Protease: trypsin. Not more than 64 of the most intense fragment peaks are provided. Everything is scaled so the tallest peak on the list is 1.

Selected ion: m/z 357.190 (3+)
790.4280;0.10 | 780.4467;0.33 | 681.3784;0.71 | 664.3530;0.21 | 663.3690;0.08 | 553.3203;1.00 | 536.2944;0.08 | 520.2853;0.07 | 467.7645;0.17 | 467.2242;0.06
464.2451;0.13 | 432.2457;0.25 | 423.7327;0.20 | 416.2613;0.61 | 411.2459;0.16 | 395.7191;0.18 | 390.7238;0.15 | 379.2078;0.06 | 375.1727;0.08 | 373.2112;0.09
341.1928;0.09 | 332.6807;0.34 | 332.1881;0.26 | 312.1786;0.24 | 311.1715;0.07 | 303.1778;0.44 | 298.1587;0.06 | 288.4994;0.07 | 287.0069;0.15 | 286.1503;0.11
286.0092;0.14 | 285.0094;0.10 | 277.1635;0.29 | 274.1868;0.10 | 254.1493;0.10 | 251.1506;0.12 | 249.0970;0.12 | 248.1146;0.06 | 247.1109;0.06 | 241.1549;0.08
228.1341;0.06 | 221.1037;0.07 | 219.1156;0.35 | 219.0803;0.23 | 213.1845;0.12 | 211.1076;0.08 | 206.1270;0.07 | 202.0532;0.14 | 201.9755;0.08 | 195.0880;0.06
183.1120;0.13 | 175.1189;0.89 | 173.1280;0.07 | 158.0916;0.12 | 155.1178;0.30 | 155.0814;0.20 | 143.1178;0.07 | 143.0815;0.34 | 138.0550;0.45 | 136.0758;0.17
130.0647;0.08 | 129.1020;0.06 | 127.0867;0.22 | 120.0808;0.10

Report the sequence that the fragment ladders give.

Neutral precursor mass: 1068.548 Da, from m/z 357.190 at charge 3+.

Reading from the C-terminal end, the y series starts at water plus a proton (19.018):
y1 175.1189: +156.1011 = R
y2 303.1778: +128.0589 = Q
y3 416.2613: +113.0835 = L/I
y4 553.3203: +137.0590 = H
y5 681.3784: +128.0581 = Q
y6 780.4467: +99.0683 = V
Subtract the last y ion from the whole peptide (MH+): 289.11 = an unassigned stretch

The steps fix [289.11]VQHLQR, where a mass stands for residues that they leave open. L is written for L/I.

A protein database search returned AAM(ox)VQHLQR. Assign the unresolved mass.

The gap of 289.11 is AAM(ox), calculated 289.110.
Whole peptide: calculated 1068.550 Da, measured 1068.548.

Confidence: 0.99
Fragment annotation: 143.0815 -> b2 | 158.0916 -> y1-NH3 | 175.1189 -> y1 | 219.0803 -> AM(ox) internal | 219.1156 -> M(ox)V-CO internal | 228.1341 -> VQ internal | 247.1109 -> M(ox)V internal | 251.1506 -> HL internal | 277.1635 -> y4^2 | 286.1503 -> y2-NH3 | 303.1778 -> y2 | 332.6807 -> y5-NH3^2 | 341.1928 -> y5^2 | 379.2078 -> QHL internal | 390.7238 -> y6^2 | 416.2613 -> y3 | 432.2457 -> y7-CH4SO^2 | 464.2451 -> y7^2 | 536.2944 -> y4-NH3 | 553.3203 -> y4 | 664.3530 -> y5-NH3 | 681.3784 -> y5 | 780.4467 -> y6